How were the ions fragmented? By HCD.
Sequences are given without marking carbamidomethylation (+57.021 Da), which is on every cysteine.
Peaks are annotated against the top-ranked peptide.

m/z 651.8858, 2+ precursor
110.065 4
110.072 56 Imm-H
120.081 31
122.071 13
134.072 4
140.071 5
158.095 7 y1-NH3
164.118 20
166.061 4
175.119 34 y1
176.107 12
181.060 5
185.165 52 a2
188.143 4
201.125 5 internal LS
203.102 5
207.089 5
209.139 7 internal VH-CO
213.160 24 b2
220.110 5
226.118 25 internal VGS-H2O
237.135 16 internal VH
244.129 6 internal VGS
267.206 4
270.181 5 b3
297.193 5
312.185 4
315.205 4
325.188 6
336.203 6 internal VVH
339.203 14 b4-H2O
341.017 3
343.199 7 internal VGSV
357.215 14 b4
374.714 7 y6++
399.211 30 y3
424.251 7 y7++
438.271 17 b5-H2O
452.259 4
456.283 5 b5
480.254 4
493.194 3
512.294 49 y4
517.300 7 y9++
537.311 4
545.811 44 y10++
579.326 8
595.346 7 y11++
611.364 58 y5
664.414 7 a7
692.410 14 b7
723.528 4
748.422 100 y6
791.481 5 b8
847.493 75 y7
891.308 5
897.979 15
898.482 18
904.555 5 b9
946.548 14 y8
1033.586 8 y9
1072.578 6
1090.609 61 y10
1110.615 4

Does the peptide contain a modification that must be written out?
The answer is no.

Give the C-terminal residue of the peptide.
R, that is, arginine.

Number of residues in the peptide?
Peptide length = 12 residues.

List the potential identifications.
LVGSVVHVLSHR
Chance of being right: 99%

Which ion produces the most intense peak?
m/z 748.422 is labelled y6, which refers to the last 6 residues (HVLSHR), charge 1+.

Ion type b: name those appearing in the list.
b2, b3, b4, b5, b7, b8 and b9.

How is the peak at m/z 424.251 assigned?
For m/z 424.251, the assignment is y7++: the last 7 residues (VHVLSHR), charge 2+.

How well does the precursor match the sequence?
Against the calculated m/z of 651.8857, the error is +0.2 ppm.